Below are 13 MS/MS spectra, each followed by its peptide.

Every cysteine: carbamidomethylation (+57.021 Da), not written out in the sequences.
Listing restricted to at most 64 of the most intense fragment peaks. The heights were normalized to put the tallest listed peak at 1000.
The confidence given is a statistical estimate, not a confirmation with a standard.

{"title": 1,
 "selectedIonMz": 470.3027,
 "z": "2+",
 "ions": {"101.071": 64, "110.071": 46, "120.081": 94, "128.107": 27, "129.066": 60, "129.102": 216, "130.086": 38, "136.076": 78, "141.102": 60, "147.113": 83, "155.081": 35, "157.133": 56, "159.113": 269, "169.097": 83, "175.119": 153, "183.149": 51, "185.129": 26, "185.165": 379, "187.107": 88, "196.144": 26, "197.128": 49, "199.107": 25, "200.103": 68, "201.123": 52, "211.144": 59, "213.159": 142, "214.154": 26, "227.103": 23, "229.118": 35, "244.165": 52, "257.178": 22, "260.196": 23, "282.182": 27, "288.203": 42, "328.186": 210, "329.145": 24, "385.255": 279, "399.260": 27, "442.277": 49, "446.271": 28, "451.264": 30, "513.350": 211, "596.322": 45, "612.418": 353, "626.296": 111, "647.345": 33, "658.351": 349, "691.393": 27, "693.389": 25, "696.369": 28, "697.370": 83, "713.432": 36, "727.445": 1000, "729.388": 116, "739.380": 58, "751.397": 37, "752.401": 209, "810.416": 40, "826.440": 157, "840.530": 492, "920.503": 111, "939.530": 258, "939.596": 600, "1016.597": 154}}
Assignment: VLDVKPLR
Match probability: 99%
Next best: none close
Bonds covered: 7 of 7 | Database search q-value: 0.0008 | Stretches of unproven order: none
Fragment matches:
y(1) 175.119
internal-PL-CO 183.149
a(2) 185.165
internal-LD-CO 201.123
internal-PL 211.144
b(2) 213.159
internal-LD 229.118
y(4)²⁺ 257.178
y(2) 288.203
b(3) 328.186
y(3) 385.255
y(4) 513.350
y(5) 612.418
y(6) 727.445
y(7) 840.530
prec 939.596

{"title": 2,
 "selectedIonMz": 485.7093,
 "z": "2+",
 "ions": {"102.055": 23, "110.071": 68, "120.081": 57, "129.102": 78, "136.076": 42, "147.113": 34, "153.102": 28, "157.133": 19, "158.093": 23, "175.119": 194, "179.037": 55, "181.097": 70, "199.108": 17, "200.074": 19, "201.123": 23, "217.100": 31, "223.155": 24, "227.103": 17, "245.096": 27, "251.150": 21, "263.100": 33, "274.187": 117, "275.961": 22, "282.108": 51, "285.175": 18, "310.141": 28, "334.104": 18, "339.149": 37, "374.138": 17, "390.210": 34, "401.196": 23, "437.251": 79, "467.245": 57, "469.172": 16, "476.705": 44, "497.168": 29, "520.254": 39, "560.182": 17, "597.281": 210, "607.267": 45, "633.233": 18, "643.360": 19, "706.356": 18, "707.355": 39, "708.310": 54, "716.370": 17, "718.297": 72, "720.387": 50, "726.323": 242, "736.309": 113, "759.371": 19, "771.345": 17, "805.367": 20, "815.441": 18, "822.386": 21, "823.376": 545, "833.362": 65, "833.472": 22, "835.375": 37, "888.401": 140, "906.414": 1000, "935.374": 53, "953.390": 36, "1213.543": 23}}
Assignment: M(ox)PECYVR
Match probability: 99%
Next best: none close
Bonds covered: 6 of 6 | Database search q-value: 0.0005 | Stretches of unproven order: none
Fragment matches:
E immonium 102.055
Y immonium 136.076
y(1)-NH3 158.093
y(1) 175.119
b(2)-CH4SO 181.097
a(2) 217.100
b(2) 245.096
y(2) 274.187
b(3)-CH4SO 310.141
b(3) 374.138
y(3) 437.251
prec-H2O²⁺ 476.705
y(4) 597.281
b(5)-CH4SO 633.233
y(5)-H2O 708.310
y(5) 726.323
y(6)-H2O 805.367
y(6) 823.376

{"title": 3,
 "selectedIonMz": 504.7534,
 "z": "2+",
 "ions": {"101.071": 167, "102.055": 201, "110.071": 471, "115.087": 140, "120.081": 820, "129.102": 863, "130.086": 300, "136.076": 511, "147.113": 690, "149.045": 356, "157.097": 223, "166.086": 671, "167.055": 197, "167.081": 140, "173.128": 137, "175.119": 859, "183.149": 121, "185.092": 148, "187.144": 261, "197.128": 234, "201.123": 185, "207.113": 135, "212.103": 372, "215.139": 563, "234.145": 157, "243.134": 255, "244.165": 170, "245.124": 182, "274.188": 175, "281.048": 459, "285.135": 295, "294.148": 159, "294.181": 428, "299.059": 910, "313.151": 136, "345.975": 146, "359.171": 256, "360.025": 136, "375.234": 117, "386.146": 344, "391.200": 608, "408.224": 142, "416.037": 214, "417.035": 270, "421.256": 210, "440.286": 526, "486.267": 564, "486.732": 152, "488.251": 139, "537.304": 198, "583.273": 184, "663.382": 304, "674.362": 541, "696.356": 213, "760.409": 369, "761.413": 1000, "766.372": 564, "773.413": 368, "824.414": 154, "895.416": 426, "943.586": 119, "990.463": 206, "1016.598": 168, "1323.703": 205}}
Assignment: IEDSVNFGK
Match probability: 90%
Next best: none close
Bonds covered: 3 of 8 | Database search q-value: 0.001 | Stretches of unproven order: D3-G8
Fragment matches:
E immonium 102.055
F immonium 120.081
y(1)-H2O 129.102
y(1)-NH3 130.086
y(1) 147.113
a(2) 215.139
b(2) 243.134
y(7) 766.372
y(8) 895.416

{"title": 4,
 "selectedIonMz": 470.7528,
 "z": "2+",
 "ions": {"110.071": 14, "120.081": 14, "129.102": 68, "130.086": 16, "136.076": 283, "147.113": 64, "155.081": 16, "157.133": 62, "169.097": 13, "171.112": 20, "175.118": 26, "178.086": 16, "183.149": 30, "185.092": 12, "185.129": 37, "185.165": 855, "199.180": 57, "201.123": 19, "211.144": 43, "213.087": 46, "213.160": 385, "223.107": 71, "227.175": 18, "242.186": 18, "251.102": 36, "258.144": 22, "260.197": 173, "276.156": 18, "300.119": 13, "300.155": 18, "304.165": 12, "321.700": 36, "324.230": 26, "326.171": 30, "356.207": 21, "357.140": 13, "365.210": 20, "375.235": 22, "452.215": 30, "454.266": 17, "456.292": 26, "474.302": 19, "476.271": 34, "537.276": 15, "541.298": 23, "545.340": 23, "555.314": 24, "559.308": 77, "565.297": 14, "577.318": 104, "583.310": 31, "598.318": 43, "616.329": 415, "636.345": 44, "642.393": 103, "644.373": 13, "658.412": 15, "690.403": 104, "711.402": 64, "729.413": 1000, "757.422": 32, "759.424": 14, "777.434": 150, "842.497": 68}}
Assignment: YSITSLEK
Match probability: 99%
Next best: none close
Bonds covered: 6 of 7 | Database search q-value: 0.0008 | Stretches of unproven order: S5-L6
Fragment matches:
y(1)-H2O 129.102
y(1)-NH3 130.086
Y immonium 136.076
y(1) 147.113
a(2) 223.107
b(2) 251.102
y(2)-H2O 258.144
y(2) 276.156
y(4) 476.271
y(5)-H2O 559.308
y(5) 577.318
y(6) 690.403
y(7)-H2O 759.424
y(7) 777.434

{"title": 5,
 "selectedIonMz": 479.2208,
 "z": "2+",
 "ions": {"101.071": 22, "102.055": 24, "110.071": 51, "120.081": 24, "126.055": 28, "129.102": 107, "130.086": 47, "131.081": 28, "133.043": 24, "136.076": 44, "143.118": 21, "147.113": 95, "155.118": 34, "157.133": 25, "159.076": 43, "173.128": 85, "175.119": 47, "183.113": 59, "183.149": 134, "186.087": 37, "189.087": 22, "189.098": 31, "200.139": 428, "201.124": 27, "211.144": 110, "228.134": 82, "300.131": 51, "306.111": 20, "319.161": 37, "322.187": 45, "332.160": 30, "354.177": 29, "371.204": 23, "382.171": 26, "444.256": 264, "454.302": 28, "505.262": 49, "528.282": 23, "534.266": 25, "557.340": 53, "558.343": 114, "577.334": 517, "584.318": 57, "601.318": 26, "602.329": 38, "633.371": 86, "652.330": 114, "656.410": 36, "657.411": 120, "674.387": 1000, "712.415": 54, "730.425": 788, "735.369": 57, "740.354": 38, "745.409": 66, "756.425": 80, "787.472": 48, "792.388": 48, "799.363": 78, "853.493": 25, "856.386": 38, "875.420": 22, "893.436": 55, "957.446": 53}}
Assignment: TGM(ox)FSVGDK
Match probability: 90%
Next best: none close
Bonds covered: 6 of 8 | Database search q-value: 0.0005 | Stretches of unproven order: S5-V6, G7-D8
Fragment matches:
F immonium 120.081
y(1)-H2O 129.102
y(1)-NH3 130.086
a(2) 131.081
y(1) 147.113
b(2) 159.076
b(3) 306.111
y(3) 319.161
y(5) 505.262
y(6) 652.330
y(7)-CH4SO 735.369
y(8)-CH4SO 792.388
y(7) 799.363
y(8) 856.386

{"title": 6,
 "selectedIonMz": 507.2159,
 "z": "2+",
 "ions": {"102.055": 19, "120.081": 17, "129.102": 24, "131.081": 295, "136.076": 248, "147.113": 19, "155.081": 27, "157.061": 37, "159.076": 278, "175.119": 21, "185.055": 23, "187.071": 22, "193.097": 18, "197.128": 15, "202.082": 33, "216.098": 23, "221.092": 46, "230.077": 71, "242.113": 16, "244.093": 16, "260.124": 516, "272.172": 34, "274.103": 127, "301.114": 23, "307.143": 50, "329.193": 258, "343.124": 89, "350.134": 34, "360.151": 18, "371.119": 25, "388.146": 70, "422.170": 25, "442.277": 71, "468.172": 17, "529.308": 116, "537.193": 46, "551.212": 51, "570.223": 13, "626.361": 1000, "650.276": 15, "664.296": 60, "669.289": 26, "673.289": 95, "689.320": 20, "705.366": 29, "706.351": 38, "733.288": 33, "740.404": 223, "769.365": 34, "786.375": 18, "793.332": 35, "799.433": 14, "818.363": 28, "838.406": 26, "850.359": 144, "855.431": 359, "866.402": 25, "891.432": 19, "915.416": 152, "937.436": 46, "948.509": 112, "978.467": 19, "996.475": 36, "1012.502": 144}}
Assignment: YGEIEDCK
Match probability: 90%
Next best: none close
Bonds covered: 7 of 7 | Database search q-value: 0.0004 | Stretches of unproven order: none
Fragment matches:
E immonium 102.055
y(1)-H2O 129.102
Y immonium 136.076
y(1) 147.113
a(2) 193.097
b(2) 221.092
y(2) 307.143
b(3) 350.134
y(3) 422.170
y(4) 551.212
y(5) 664.296
y(6) 793.332
y(7) 850.359

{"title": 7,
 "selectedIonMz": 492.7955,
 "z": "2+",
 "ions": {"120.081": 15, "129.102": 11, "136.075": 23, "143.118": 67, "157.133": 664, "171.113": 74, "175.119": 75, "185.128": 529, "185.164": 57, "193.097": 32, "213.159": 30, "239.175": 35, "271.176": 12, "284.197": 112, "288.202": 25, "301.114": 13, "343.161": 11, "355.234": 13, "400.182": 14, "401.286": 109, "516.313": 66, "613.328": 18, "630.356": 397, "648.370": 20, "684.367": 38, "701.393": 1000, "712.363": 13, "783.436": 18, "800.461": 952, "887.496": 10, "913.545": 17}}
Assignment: ALVANDLLR
Match probability: 99%
Next best: none close
Bonds covered: 8 of 8 | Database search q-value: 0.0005 | Stretches of unproven order: none
Fragment matches:
internal-VA-CO 143.118
a(2) 157.133
internal-VA 171.113
y(1) 175.119
b(2) 185.128
internal-LV-CO 185.164
internal-LV 213.159
y(2)-NH3 271.176
b(3) 284.197
y(2) 288.202
internal-AND 301.114
internal-NDL 343.161
b(4) 355.234
internal-VAND 400.182
y(3) 401.286
y(4) 516.313
y(5)-NH3 613.328
y(5) 630.356
y(6)-NH3 684.367
y(6) 701.393
y(7)-NH3 783.436
y(7) 800.461
y(8) 913.545

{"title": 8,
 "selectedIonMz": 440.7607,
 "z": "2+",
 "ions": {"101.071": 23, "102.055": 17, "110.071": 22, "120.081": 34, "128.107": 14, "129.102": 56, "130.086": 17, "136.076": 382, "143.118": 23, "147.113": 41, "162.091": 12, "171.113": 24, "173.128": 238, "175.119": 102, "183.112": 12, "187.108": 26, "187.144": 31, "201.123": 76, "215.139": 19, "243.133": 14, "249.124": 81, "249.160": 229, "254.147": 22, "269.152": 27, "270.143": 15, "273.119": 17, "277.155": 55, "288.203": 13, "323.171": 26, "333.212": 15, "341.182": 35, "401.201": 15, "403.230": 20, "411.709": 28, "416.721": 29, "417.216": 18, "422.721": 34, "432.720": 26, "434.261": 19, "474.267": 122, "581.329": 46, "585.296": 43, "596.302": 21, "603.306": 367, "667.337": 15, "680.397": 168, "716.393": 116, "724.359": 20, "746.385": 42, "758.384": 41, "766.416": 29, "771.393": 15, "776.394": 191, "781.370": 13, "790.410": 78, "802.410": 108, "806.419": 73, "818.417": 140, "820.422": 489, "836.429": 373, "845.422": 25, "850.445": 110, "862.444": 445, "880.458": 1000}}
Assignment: TVVFTSVK
Match probability: 90%
Next best: none close
Bonds covered: 5 of 7 | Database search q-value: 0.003 | Stretches of unproven order: T1-V2, S6-V7
Fragment matches:
F immonium 120.081
y(1)-H2O 129.102
y(1)-NH3 130.086
y(1) 147.113
a(2) 173.128
b(2)-H2O 183.112
b(2) 201.123
y(3) 333.212
y(4) 434.261
y(5) 581.329
y(6) 680.397
b(7)-H2O 716.393

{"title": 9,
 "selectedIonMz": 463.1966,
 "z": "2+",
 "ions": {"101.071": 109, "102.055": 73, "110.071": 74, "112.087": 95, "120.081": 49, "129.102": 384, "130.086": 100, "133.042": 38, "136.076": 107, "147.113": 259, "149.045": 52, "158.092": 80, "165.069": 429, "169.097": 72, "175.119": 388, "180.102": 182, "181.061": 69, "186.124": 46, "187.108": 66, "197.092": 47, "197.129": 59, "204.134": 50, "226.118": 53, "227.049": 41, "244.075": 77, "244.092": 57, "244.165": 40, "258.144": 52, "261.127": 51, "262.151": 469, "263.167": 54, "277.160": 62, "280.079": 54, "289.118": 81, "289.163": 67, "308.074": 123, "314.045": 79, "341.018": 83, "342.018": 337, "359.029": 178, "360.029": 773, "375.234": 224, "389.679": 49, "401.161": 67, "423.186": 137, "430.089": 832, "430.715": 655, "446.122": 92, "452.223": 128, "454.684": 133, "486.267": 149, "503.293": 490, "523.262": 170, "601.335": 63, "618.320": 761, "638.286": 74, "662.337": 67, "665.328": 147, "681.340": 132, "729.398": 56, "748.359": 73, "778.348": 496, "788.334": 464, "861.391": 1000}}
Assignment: M(ox)CDQLSR
Match probability: 99%
Next best: none close
Bonds covered: 6 of 6 | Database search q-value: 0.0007 | Stretches of unproven order: none
Fragment matches:
Q immonium 101.071
R-NH3 immonium 112.087
C(cam) immonium 133.042
y(1)-NH3 158.092
y(1) 175.119
b(2)-CH4SO 244.075
y(2) 262.151
a(2) 280.079
b(2) 308.074
y(3) 375.234
y(6)²⁺ 389.679
prec-NH3²⁺ 454.684
y(4)-NH3 486.267
y(4) 503.293
y(5) 618.320
y(6) 778.348

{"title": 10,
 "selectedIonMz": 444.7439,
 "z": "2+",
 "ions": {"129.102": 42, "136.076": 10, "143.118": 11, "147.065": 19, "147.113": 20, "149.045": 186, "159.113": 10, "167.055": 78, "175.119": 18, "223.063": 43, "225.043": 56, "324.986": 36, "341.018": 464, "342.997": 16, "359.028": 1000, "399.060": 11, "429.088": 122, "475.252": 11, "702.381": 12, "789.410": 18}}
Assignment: VSNIADAAK
Match probability: 90%
Next best: none close
Bonds covered: 4 of 8 | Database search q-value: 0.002 | Stretches of unproven order: N3-I4, A5-A8
Fragment matches:
y(1)-H2O 129.102
y(1) 147.113
a(2) 159.113
y(5) 475.252
y(7) 702.381
y(8) 789.410

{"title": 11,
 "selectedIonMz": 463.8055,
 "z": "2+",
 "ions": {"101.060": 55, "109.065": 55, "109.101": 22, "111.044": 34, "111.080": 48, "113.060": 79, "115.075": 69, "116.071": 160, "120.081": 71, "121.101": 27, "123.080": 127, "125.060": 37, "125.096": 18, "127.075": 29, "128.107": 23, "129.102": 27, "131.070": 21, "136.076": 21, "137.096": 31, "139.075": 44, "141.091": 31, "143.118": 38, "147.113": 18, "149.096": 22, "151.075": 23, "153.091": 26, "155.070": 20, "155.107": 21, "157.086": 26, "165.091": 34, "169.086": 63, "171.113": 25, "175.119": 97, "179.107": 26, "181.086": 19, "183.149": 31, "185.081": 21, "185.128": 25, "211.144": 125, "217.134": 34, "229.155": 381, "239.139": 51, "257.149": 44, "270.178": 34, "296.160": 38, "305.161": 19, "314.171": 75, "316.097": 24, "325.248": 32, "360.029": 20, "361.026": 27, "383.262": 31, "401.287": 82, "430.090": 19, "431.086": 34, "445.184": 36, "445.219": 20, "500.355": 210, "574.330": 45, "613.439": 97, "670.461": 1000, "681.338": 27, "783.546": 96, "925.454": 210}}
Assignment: (ac)-ASLIVLLR
Match probability: 90%
Next best: none close
Bonds covered: 4 of 7 | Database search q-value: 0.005 | Stretches of unproven order: A1-L3
Fragment matches:
y(1) 175.119
b(3)-H2O 296.160
b(3) 314.171
y(3) 401.287
y(4) 500.355
y(5) 613.439

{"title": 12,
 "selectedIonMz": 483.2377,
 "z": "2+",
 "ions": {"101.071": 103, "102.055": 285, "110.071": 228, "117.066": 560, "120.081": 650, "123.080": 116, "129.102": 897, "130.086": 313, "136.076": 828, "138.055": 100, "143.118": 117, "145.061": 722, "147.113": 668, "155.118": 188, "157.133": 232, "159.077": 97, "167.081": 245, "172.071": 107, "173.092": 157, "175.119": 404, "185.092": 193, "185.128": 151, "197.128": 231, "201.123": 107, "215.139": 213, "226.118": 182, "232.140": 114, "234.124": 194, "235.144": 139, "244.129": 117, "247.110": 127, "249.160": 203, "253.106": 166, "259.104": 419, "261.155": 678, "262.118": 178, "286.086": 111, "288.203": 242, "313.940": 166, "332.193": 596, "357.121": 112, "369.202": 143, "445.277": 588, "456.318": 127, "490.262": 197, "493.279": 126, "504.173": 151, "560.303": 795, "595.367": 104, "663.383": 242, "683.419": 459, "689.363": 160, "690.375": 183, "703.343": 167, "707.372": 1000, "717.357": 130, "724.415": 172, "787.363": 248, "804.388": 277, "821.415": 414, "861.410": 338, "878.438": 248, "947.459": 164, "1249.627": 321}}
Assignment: SGNFDLANK
Match probability: 99%
Next best: none close
Bonds covered: 8 of 8 | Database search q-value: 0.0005 | Stretches of unproven order: none
Fragment matches:
a(2) 117.066
F immonium 120.081
y(1)-H2O 129.102
y(1)-NH3 130.086
b(2) 145.061
y(1) 147.113
internal-LA-CO 157.133
internal-GN 172.071
internal-LA 185.128
internal-NF-CO 234.124
y(2)-NH3 244.129
b(3) 259.104
y(2) 261.155
internal-NF 262.118
y(3) 332.193
y(4) 445.277
b(5)-NH3 504.173
y(5) 560.303
y(6)-H2O 689.363
y(6) 707.372
y(7)-NH3 804.388
y(7) 821.415
y(8)-NH3 861.410
y(8) 878.438

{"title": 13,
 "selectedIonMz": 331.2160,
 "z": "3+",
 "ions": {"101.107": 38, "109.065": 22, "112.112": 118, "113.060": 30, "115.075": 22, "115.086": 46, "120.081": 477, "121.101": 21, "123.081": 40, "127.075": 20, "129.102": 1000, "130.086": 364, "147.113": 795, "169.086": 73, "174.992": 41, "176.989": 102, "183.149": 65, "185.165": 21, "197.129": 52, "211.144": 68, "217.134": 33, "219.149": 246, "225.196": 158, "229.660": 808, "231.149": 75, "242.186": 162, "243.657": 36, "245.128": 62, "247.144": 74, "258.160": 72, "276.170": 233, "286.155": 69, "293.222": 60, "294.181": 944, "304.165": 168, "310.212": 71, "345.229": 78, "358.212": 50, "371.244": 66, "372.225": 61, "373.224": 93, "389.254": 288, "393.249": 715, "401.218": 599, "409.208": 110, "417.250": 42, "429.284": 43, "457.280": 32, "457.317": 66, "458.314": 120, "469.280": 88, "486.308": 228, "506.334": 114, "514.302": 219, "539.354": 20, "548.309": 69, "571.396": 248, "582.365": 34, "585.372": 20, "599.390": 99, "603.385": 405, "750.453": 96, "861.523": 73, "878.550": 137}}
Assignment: IKFPLVFK
Match probability: 99%
Next best: none close
Bonds covered: 7 of 7 | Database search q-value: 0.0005 | Stretches of unproven order: none
Fragment matches:
K immonium 101.107
F immonium 120.081
y(1)-H2O 129.102
y(1)-NH3 130.086
y(1) 147.113
internal-PL-CO 183.149
y(3)²⁺ 197.129
internal-PL 211.144
internal-FP-CO 217.134
internal-VF-CO 219.149
b(2) 242.186
b(4)²⁺ 243.657
internal-FP 245.128
internal-VF 247.144
y(2)-H2O 276.170
y(2) 294.181
internal-PLV 310.212
internal-FPL 358.212
b(3)-H2O 371.244
b(3)-NH3 372.225
internal-KFP 373.224
b(3) 389.254
y(3) 393.249
internal-FPLV 457.280
a(4) 458.314
b(4)-NH3 469.280
b(4) 486.308
y(4) 506.334
a(5) 571.396
b(5)-NH3 582.365
b(5) 599.390
y(5) 603.385
y(6) 750.453
y(7)-NH3 861.523
y(7) 878.550

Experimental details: The biological material was derived from Nicotiana benthamiana. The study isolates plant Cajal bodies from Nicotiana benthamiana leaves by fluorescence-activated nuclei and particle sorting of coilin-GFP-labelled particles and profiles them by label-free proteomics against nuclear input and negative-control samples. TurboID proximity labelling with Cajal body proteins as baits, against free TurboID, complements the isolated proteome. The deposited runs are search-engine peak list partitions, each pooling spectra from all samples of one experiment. Proteolytic enzyme: trypsin. Multiply charged fragments may be listed at their singly charged m/z, since the data were charge-deconvoluted.